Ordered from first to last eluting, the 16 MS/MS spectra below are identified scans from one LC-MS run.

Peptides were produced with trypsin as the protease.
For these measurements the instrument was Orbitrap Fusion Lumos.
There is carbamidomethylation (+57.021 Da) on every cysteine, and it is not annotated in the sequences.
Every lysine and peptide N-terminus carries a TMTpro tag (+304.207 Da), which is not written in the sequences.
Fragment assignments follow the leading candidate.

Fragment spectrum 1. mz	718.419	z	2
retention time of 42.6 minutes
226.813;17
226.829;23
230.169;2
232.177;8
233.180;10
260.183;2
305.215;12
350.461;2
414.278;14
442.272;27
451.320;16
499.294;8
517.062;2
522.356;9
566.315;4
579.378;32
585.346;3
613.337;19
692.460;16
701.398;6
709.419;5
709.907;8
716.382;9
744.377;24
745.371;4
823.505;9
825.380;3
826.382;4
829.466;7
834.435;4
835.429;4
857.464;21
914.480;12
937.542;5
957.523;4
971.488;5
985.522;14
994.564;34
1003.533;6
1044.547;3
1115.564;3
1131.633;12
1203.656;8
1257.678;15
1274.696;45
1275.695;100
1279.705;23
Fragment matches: 305.215 is intact tag, 414.278 is a1, 442.272 is b1, 451.320 is y1, 499.294 is b2, 522.356 is y2, 579.378 is y3, 585.346 is a3, 613.337 is b3, 692.460 is y4, 709.419 is parent-H2O++, 709.907 is parent-NH3++, 716.382 is a4, 744.377 is b4, 823.505 is y5, 829.466 is a5, 857.464 is b5, 914.480 is b6, 937.542 is y6, 957.523 is a7, 985.522 is b7, 994.564 is y7
Interpretation: HGNMLGAK (prob. 99%)

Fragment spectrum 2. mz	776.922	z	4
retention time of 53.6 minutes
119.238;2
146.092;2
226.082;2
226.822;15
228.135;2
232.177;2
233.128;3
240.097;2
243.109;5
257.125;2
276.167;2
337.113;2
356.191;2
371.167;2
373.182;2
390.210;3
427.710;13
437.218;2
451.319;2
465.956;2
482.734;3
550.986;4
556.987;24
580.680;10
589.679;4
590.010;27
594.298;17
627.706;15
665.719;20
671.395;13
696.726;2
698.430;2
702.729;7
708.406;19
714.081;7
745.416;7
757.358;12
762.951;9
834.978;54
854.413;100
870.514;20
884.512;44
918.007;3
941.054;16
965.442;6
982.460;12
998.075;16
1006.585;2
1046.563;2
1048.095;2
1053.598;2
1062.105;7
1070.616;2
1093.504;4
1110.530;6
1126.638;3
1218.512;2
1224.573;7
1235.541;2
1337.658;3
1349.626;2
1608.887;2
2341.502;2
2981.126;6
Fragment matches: 228.135 is internal-LN, 243.109 is internal-NQ, 257.125 is internal-QQ, 276.167 is y2, 356.191 is internal-LNQ, 371.167 is internal-NQQ, 373.182 is y3-NH3, 390.210 is y3, 427.710 is y7++, 465.956 is b8+++, 482.734 is y8-H2O++, 556.987 is b11+++, 590.010 is b12+++, 594.298 is y5, 627.706 is b13+++, 665.719 is b14+++, 698.430 is b8++, 708.406 is b15+++, 757.358 is y6, 762.951 is b9++, 834.978 is b11++, 854.413 is y7, 884.512 is b12++, 941.054 is b13++, 965.442 is y8-NH3, 998.075 is b14++, 1053.598 is b15-NH3++, 1062.105 is b15++, 1093.504 is y9-NH3, 1110.530 is y9, 1224.573 is y10, 1337.658 is y11
Interpretation: RGKGTVSTESGVLNQQPYGFNTR (prob. 99%)

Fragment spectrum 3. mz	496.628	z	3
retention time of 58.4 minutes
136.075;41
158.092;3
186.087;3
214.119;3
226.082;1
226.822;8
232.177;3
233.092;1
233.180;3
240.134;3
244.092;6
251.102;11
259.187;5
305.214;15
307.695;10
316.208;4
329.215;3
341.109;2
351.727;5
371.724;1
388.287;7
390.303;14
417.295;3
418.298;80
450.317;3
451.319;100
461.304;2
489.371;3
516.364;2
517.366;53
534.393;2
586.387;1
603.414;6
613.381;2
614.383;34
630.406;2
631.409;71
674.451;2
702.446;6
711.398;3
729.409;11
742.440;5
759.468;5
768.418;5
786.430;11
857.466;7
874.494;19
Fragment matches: 136.075 is Imm-Y, 158.092 is internal-NA-CO, 186.087 is internal-NA, 214.119 is internal-VN, 244.092 is internal-AGD, 305.214 is intact tag, 307.695 is y2++, 390.303 is a1, 418.298 is b1, 451.319 is y1, 489.371 is a2, 517.366 is b2, 603.414 is a3, 614.383 is y2, 631.409 is b3, 674.451 is a4, 702.446 is b4, 711.398 is y3-H2O, 729.409 is y3, 742.440 is b5-NH3, 759.468 is b5, 768.418 is y4-H2O, 786.430 is y4, 857.466 is y5, 874.494 is b6
Interpretation: LVNAGDYK (prob. 99%)

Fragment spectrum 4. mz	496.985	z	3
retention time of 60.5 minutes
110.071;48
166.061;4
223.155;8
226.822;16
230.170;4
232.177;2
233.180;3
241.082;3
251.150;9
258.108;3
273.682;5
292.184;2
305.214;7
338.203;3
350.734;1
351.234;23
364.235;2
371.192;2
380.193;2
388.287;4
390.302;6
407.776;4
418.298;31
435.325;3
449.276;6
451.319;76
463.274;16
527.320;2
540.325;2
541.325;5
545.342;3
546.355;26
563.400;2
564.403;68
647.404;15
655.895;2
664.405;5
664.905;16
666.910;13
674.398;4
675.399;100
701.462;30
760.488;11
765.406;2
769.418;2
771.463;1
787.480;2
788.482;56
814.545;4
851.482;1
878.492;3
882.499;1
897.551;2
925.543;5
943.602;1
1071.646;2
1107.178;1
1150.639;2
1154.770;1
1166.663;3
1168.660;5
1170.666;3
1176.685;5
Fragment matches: 110.071 is Imm-H, 223.155 is internal-IH-CO, 251.150 is internal-IH, 258.108 is internal-QE, 305.214 is intact tag, 351.234 is y3++, 364.235 is internal-IHI, 371.192 is internal-QEI, 380.193 is internal-EIH, 390.302 is a1, 407.776 is y4++, 418.298 is b1, 451.319 is y1, 463.274 is b5++, 527.320 is y6-H2O++, 546.355 is b2, 564.403 is y2, 647.404 is a3, 675.399 is b3, 701.462 is y3, 760.488 is a4, 771.463 is b4-NH3, 788.482 is b4, 814.545 is y4, 897.551 is a5, 925.543 is b5, 1071.646 is y6
Interpretation: IQEIHIK (prob. 99%)

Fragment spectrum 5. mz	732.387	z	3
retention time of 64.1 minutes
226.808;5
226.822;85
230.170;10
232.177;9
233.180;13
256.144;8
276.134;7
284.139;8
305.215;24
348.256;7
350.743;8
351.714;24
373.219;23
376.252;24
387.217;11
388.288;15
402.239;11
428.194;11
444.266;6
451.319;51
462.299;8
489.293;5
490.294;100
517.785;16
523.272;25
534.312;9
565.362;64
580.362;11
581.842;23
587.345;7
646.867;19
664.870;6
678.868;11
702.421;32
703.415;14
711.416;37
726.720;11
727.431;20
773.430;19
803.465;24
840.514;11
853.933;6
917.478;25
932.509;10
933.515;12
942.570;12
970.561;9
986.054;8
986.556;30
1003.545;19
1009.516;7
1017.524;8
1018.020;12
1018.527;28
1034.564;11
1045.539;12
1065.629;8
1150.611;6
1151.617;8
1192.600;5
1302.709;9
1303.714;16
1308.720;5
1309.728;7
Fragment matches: 305.215 is intact tag, 351.714 is y3++, 402.239 is y4++, 451.319 is y1, 565.362 is y2, 702.421 is y3, 726.720 is parent-NH3+++, 803.465 is y4, 917.478 is b5, 932.509 is y5, 1003.545 is y6, 1045.539 is b6, 1150.611 is y7, 1151.617 is y7 isotope, 1192.600 is b7
Interpretation: SNPWQQFAETHNK (prob. 99%)
Probable co-eluting peptide: RVPETM(+15.99)PPQLFEK/3 at m/z 732.75, with 580.362 is y2, 727.431 is y3, 840.514 is y4, 1034.564 is b6, 1065.629 is y6

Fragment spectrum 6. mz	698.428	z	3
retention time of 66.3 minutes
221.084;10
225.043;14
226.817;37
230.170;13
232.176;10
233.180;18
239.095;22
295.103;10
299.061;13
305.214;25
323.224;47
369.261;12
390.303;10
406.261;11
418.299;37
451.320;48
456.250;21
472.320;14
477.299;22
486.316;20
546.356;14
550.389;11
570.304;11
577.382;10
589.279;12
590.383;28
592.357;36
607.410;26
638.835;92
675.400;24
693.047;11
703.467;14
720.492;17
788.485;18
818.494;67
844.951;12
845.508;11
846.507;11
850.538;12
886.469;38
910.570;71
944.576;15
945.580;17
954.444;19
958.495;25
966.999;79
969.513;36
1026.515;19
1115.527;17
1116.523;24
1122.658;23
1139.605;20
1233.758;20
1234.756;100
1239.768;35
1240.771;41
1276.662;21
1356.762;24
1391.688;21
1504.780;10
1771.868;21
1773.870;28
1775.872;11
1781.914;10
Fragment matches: 305.214 is intact tag, 369.261 is b1++, 486.316 is b3++, 592.357 is b5++, 910.570 is y8, 1122.658 is y10, 1356.762 is y12
Interpretation: KPHPDPLLLVAER (prob. 90%)
Probable co-eluting peptide: LQELGVK/2 at m/z 697.95, with 451.320 is y1, 546.356 is b2, 550.389 is y2, 607.410 is y3, 675.400 is b3, 720.492 is y4, 788.485 is b4, 845.508 is b5, 944.576 is b6

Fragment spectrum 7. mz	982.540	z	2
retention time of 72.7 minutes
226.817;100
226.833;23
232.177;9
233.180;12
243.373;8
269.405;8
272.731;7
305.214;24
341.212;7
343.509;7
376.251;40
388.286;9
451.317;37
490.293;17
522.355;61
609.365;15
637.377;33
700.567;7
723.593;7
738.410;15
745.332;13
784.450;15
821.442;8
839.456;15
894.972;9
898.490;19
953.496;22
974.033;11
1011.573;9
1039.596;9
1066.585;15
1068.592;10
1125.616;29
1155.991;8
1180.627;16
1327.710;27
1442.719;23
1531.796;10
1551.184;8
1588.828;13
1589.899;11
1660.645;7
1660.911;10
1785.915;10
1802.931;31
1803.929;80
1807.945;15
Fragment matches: 305.214 is intact tag, 376.251 is b1, 451.317 is y1, 490.293 is b3, 522.355 is y2, 637.377 is y3, 738.410 is b5, 784.450 is y4, 821.442 is b6-H2O, 839.456 is b6, 898.490 is y5, 953.496 is b8, 974.033 is parent-NH3++, 1011.573 is y6, 1066.585 is b9, 1068.592 is y7, 1125.616 is y8, 1180.627 is b10, 1327.710 is b11, 1442.719 is b12, 1531.796 is y12, 1588.828 is y13
Interpretation: AGGFTTGGLNFDAK (prob. 99%)

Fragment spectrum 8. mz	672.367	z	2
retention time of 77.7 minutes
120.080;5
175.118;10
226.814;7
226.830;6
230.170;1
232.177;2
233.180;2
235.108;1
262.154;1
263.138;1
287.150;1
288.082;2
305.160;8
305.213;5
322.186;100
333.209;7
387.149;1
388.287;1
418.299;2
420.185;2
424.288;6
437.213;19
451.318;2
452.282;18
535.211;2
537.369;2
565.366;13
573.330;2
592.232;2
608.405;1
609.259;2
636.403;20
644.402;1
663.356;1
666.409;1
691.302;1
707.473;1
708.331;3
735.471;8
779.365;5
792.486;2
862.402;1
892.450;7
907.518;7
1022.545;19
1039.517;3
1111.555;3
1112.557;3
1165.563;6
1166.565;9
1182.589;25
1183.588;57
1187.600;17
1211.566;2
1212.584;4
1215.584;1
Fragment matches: 120.080 is Imm-F, 175.118 is y1, 288.082 is internal-GDD, 305.160 is y2-NH3, 305.213 is intact tag, 322.186 is y2, 387.149 is internal-VGDD, 420.185 is y3-NH3, 424.288 is a1, 437.213 is y3, 452.282 is b1, 535.211 is y4-NH3, 537.369 is a2, 565.366 is b2, 592.232 is y5-NH3, 608.405 is a3, 609.259 is y5, 636.403 is b3, 663.356 is parent-H2O++, 691.302 is y6-NH3, 707.473 is a4, 708.331 is y6, 735.471 is b4, 779.365 is y7, 792.486 is b5, 892.450 is y8, 907.518 is b6, 1022.545 is b7
Interpretation: FLAVGDDFR (prob. 99%)

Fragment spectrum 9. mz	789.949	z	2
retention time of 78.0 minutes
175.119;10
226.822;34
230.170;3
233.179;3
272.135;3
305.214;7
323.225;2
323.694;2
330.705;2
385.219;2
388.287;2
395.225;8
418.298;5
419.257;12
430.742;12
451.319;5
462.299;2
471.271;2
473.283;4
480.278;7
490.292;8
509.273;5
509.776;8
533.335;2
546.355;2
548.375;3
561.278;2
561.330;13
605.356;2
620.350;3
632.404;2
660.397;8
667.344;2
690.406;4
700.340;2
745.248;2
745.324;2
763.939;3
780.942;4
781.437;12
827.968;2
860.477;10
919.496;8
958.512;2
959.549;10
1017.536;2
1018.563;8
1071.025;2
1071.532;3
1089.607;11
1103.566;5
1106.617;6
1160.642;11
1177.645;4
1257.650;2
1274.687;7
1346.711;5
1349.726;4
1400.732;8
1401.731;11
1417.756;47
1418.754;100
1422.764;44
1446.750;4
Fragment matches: 175.119 is y1, 272.135 is y2-NH3, 305.214 is intact tag, 385.219 is y3-NH3, 419.257 is b1, 462.299 is a2, 473.283 is y4, 490.292 is b2, 533.335 is a3, 561.330 is b3, 620.350 is y5, 632.404 is a4, 660.397 is b4, 780.942 is parent-H2O++, 781.437 is parent-NH3++, 860.477 is b6, 919.496 is y8, 959.549 is b7, 1018.563 is y9, 1089.607 is y10, 1106.617 is b8, 1160.642 is y11, 1177.645 is b9
Interpretation: NAAVEAVFALNR (prob. 99%)

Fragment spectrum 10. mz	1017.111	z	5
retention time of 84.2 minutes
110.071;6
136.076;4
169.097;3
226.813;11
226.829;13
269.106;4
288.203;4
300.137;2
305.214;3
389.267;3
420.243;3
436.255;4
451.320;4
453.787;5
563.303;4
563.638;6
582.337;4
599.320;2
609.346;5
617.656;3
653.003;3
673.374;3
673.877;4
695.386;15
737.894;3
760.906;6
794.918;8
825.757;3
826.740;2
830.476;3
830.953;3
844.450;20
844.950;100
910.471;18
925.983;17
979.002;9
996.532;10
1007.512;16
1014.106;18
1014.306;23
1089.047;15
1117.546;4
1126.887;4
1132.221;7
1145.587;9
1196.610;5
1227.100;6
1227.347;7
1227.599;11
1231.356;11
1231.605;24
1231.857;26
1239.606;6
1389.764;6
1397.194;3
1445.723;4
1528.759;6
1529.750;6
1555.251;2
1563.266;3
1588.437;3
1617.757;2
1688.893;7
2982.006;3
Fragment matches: 110.071 is Imm-H, 136.076 is Imm-Y, 169.097 is internal-PA, 269.106 is internal-HM, 300.137 is internal-MPA, 305.214 is intact tag, 389.267 is y4++, 436.255 is b1, 451.320 is y1, 453.787 is y5++, 563.638 is y13+++, 582.337 is y8++, 599.320 is b2, 609.346 is b5++, 653.003 is y15+++, 673.374 is b6++, 673.877 is b6++ isotope, 695.386 is y10++, 737.894 is b7++, 760.906 is y11++, 794.918 is b8++, 844.450 is b9++, 844.950 is y13++, 910.471 is y14++, 925.983 is b10++, 979.002 is y15++, 1007.512 is b11++, 1089.047 is b12++, 1117.546 is y17++, 1132.221 is y26+++, 1145.587 is b13++, 1231.605 is b25+++, 1389.764 is y10, 1563.266 is b20++, 1688.893 is y13
Interpretation: MYGEKQENVYYYITTLNENYHMPAMPEGAEEGIRK (prob. 99%)

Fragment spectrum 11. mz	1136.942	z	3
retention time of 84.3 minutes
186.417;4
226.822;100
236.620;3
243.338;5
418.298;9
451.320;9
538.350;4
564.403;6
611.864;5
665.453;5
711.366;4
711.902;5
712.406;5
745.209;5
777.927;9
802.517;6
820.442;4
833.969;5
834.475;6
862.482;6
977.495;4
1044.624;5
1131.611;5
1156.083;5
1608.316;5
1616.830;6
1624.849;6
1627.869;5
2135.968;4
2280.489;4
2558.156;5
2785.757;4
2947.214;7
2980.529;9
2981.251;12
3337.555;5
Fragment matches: 418.298 is b1, 451.320 is y1, 564.403 is y2, 611.864 is b6++, 665.453 is y3, 711.902 is b8++, 712.406 is b8++ isotope, 802.517 is y4, 833.969 is b10++, 834.475 is b10++ isotope, 862.482 is b11++, 1044.624 is y6
Interpretation: IKGEGEAEMLGFYEAMQNHTIK (prob. 90%)

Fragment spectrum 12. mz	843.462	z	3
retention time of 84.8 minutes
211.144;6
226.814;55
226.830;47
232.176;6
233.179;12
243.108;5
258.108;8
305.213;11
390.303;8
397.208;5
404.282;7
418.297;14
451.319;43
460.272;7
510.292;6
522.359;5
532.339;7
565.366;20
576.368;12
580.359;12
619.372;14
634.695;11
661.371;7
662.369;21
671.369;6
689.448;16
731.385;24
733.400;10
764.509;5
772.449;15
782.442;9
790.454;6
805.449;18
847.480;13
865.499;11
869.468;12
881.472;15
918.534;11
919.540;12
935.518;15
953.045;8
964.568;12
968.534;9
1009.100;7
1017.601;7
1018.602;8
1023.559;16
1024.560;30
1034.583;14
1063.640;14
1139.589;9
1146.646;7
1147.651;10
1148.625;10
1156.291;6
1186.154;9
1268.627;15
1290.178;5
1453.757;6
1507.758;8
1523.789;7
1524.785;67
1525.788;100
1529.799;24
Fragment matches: 305.213 is intact tag, 451.319 is y1, 576.368 is b3, 580.359 is y2, 689.448 is b4, 782.442 is y4, 869.468 is y5, 935.518 is b6, 968.534 is y6, 1034.583 is b7, 1148.625 is b8
Interpretation: SLAIMDVNQNAVVSAMEK (prob. 98%)

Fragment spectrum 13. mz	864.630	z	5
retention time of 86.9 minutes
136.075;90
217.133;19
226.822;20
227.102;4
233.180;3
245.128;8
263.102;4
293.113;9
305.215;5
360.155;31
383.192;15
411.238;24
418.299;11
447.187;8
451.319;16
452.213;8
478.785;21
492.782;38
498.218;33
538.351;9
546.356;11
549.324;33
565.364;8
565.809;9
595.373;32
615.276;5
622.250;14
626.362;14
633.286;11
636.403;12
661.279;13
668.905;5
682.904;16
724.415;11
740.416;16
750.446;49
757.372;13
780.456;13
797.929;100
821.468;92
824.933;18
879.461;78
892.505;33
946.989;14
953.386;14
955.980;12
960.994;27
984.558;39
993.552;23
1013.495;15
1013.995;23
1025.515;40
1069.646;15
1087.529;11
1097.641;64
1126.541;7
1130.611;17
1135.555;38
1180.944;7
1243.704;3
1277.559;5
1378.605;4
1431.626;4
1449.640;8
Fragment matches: 136.075 is Imm-Y, 217.133 is internal-PF-CO, 227.102 is internal-EP, 245.128 is internal-PF, 263.102 is internal-FD, 293.113 is internal-YE, 305.215 is intact tag, 360.155 is internal-PFD, 383.192 is internal-PGID, 411.238 is y5++, 418.299 is b1, 451.319 is y1, 492.782 is b6++, 498.218 is internal-PGIDD, 538.351 is y2, 549.324 is b7++, 565.364 is b2, 565.809 is y8++, 595.373 is y3, 622.250 is internal-PFDFD, 626.362 is b9++, 636.403 is b3, 661.279 is internal-PGIDDY, 682.904 is b10++, 724.415 is y4, 740.416 is b11++, 750.446 is b4, 757.372 is y17+++, 797.929 is b12++, 821.468 is y5, 824.933 is y12++, 879.461 is b13++, 892.505 is y6, 955.980 is y14++, 960.994 is b14++, 984.558 is b6, 993.552 is y7, 1013.495 is y15++, 1013.995 is y15++ isotope, 1025.515 is b15++, 1069.646 is a7, 1097.641 is b7, 1126.541 is y17-H2O++, 1130.611 is y8, 1135.555 is y17++, 1243.704 is y9
Interpretation: IFANPHLPGIDDYYEPFDFDYQNLHTAPEGSK (prob. 99%)

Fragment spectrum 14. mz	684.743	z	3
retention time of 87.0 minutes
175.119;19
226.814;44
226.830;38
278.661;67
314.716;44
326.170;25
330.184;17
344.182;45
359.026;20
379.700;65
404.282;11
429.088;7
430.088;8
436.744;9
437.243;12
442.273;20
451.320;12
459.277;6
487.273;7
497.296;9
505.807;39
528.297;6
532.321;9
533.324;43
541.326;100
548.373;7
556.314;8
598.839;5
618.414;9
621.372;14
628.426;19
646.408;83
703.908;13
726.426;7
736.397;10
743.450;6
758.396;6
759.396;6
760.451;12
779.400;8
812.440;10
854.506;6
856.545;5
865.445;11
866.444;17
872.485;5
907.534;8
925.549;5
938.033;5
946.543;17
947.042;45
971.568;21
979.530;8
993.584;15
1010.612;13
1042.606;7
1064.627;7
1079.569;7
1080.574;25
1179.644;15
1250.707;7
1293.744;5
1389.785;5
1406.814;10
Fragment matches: 175.119 is y1, 314.716 is y5++, 326.170 is internal-PID, 404.282 is b1, 497.296 is y9-NH3++, 505.807 is y9++, 532.321 is y10-H2O++, 533.324 is b2, 541.326 is y10++, 598.839 is y11++, 618.414 is a3, 628.426 is y5, 646.408 is b3, 703.908 is y13++, 726.426 is y6-NH3, 760.451 is y14++, 856.545 is b5, 971.568 is b6, 993.584 is y9-NH3, 1010.612 is y9, 1042.606 is b7, 1064.627 is y10-NH3, 1179.644 is y11-NH3, 1389.785 is y13-NH3, 1406.814 is y13
Interpretation: VEIPIDAPGIDALLRR (prob. 99%)
Probable co-eluting peptide: HNMALVTIEDLVAYR/3 at m/z 683.71, with 556.314 is b2, 621.372 is y5, 736.397 is y6, 758.396 is b4, 865.445 is y7, 1079.569 is y9

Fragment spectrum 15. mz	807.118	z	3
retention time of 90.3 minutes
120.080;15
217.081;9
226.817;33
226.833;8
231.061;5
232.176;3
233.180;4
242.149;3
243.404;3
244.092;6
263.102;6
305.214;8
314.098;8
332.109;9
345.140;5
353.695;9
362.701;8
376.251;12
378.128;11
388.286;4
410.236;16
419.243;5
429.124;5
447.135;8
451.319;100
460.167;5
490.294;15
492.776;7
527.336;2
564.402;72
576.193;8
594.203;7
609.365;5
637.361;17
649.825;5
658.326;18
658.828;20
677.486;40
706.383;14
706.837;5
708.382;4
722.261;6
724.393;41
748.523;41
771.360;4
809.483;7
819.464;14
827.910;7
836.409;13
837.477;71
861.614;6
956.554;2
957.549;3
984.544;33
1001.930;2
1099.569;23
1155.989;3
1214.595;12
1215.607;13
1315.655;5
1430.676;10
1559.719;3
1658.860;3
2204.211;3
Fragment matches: 120.080 is Imm-F, 217.081 is internal-DT, 231.061 is internal-DD, 242.149 is internal-QL, 244.092 is internal-DQ, 263.102 is internal-FD, 305.214 is intact tag, 314.098 is internal-DDT-H2O, 332.109 is internal-DDT, 345.140 is internal-TDQ, 376.251 is b1, 378.128 is internal-FDD, 447.135 is internal-DDTD, 451.319 is y1, 460.167 is internal-DTDQ, 490.294 is b2, 564.402 is y2, 609.365 is a3, 637.361 is b3, 677.486 is y3, 706.383 is b4-H2O, 724.393 is b4, 748.523 is y4, 809.483 is a5, 819.464 is b5-H2O, 837.477 is b5, 861.614 is y5, 956.554 is a6, 984.544 is b6, 1099.569 is b7, 1214.595 is b8, 1215.607 is b8 isotope, 1315.655 is b9, 1430.676 is b10
Interpretation: ANFSLFDDTDQLALLK (prob. 99%)

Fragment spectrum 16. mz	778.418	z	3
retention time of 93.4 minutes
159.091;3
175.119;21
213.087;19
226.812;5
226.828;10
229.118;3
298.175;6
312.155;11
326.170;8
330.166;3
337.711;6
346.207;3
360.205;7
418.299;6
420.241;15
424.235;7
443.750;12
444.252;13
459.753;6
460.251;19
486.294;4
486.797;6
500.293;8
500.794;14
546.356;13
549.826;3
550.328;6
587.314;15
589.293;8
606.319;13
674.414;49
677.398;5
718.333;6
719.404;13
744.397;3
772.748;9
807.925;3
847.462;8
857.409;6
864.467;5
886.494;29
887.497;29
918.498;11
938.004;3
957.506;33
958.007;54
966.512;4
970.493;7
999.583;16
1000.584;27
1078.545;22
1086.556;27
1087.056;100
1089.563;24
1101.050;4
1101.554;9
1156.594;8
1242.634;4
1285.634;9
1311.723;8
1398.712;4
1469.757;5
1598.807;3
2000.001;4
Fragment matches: 159.091 is Imm-W, 175.119 is y1, 312.155 is internal-IES-H2O, 330.166 is internal-IES, 420.241 is b1, 460.251 is y4, 587.314 is y10++, 589.293 is y5, 606.319 is b2, 718.333 is y6, 719.404 is b3, 772.748 is parent-NH3+++, 807.925 is y14++, 847.462 is b4, 857.409 is y7-NH3, 864.467 is y15++, 918.498 is b5, 957.506 is y16++, 958.007 is y16++ isotope, 970.493 is y8-NH3, 1156.594 is y10-NH3, 1285.634 is y11-NH3, 1398.712 is y12-NH3, 1469.757 is y13-NH3
Interpretation: DWLQAIESVIREEGVER (prob. 99%)